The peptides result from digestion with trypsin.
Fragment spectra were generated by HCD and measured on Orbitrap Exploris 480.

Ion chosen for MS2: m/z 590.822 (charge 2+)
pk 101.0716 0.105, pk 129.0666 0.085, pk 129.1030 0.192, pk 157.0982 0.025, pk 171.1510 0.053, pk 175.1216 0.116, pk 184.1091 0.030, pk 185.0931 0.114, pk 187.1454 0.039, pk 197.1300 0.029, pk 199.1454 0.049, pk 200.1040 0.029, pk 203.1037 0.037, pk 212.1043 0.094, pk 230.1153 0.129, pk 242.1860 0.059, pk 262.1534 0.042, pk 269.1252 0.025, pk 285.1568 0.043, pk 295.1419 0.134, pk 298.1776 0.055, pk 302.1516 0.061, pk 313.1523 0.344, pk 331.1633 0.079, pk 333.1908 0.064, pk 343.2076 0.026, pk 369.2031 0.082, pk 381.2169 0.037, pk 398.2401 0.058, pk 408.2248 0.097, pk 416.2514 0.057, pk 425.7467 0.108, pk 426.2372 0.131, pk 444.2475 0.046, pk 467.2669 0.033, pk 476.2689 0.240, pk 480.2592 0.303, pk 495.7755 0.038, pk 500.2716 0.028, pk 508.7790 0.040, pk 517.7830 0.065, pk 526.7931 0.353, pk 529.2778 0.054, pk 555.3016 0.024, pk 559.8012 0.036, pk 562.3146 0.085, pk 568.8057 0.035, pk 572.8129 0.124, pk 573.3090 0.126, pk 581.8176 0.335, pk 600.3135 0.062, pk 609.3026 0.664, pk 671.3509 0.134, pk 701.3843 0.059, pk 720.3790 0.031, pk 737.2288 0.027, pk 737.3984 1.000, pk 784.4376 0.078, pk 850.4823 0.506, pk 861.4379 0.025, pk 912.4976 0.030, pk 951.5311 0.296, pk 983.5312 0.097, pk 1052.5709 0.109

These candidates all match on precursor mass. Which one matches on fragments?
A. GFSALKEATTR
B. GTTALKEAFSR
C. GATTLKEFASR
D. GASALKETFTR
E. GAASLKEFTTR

The answer is C.

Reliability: 99%
What each peak is: 101.0716 [a2], 129.0666 [b2], 175.1216 [y1], 185.0931 [internal-TT-H2O], 203.1037 [internal-TT], 212.1043 [b3-H2O], 230.1153 [b3], 242.1860 [internal-LK], 262.1534 [y2], 313.1523 [b4-H2O], 331.1633 [b4], 333.1908 [y3], 369.2031 [y6^2], 416.2514 [a5], 425.7467 [y7^2], 426.2372 [b5-H2O], 444.2475 [b5], 467.2669 [y8-H2O^2], 476.2689 [y8^2], 480.2592 [y4], 517.7830 [y9-H2O^2], 526.7931 [y9^2], 562.3146 [y10^2], 581.8176 [precursor-H2O^2], 609.3026 [y5], 701.3843 [b7], 737.3984 [y6], 850.4823 [y7], 951.5311 [y8], 1052.5709 [y9]
Probably mixed in: VVAQLAAGEPAR (2+), giving 199.1454 [b2], 398.2401 [b4], 529.2778 [y5], 600.3135 [y6], 671.3509 [y7], 784.4376 [y8], 912.4976 [y9], 983.5312 [y10]